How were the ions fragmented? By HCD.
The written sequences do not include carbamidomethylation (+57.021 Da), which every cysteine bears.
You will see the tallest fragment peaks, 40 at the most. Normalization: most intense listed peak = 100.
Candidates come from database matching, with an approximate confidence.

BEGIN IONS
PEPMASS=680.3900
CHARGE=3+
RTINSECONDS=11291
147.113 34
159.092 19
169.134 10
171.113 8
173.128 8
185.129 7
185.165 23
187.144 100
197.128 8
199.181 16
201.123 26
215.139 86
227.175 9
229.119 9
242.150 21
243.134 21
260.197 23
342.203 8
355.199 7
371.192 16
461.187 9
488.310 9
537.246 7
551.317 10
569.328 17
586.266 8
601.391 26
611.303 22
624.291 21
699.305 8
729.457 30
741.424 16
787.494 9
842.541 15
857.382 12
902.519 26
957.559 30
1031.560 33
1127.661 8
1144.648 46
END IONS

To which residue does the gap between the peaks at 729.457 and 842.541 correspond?
Subtraction gives 113.084, which matches the residue mass of leucine or isoleucine (L/I) (113.084).

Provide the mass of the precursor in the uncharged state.
That works out to 2038.148 Da: (m/z − 1.00728) × 3.

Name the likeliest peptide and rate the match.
{"LGTLTTPVEGLDIQLEVLK": "99%"}

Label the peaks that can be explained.
147.11 [y1], 260.20 [y2], 488.31 [y4], 601.39 [y5], 729.46 [y6], 842.54 [y7], 957.56 [y8], 1127.66 [y10], 171.11 [b2], 569.33 [b6-H2O], 342.20 [internal LDI], 371.19 [internal QLE], 611.30 [internal PVEGLD]

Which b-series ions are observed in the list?
b2.

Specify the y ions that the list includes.
y1, y2, y4, y5, y6, y7, y8 and y10.